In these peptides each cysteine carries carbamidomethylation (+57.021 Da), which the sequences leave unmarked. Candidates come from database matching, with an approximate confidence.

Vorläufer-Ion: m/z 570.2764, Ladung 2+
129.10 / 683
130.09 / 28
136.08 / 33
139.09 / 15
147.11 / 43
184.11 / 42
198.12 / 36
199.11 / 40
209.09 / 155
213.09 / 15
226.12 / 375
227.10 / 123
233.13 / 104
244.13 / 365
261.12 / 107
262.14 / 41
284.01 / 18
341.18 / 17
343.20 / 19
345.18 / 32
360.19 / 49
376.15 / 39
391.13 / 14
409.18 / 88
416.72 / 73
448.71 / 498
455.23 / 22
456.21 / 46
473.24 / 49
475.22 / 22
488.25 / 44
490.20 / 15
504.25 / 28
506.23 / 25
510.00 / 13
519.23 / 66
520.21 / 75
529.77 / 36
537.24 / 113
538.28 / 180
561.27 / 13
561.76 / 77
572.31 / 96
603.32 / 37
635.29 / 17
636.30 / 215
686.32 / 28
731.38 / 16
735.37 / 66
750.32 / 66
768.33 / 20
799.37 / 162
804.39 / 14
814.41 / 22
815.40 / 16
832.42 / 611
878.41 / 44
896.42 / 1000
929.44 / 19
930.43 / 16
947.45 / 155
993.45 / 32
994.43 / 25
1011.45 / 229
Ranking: {"KDPYVQM[+15.9949]DK": 0.99}
PTMs: oxidation on M7; Calculated monoisotopic mass: 1138.5329 Da; Precursor error: +4.7 ppm; Order taken from the database: none
Fragment assignments:
- y1+, 147.11
- y2+, 262.14
- y3+, 409.18
- y4+, 537.24
- y5+, 636.30
- y6+, 799.37
- y7+, 896.42
- y7++, 448.71
- y8+, 1011.45
- y8++, 506.23
- b2+, 244.13
- b3+, 341.18
- b4+, 504.25
- b5+, 603.32
- b6+, 731.38
- b7+, 878.41
- b8+, 993.45
- y1-H2O+, 129.10
- y1-NH3+, 130.09
- y3-CH4SO+, 345.18
- y4-CH4SO+, 473.24
- y4-H2O+, 519.23
- y4-NH3+, 520.21
- y5-CH4SO+, 572.31
- y6-CH4SO+, 735.37
- y7-CH4SO+, 832.42
- y7-CH4SO++, 416.72
- y8-CH4SO+, 947.45
- y8-NH3+, 994.43
- b2-H2O+, 226.12
- b2-NH3+, 227.10
- b7-CH4SO+, 814.41
- b8-CH4SO+, 929.44
- parent-CH4SO++, 538.28
- parent-H2O++, 561.27
- parent-NH3++, 561.76
- internal-DP, 213.09
- internal-PY-CO, 233.13
- internal-PY, 261.12
- internal-PYV, 360.19
- internal-DPY, 376.15
- internal-QM[+15.9949]D, 391.13
- internal-DPYV, 475.22
- internal-PYVQ, 488.25
- internal-VQM[+15.9949]D, 490.20
- internal-PYVQM[+15.9949], 635.29
- internal-PYVQM[+15.9949]D, 750.32
- imm(Y), 136.08

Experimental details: Origin (species): Homo sapiens. Digested with trypsin. Peptide fragmentation: HCD.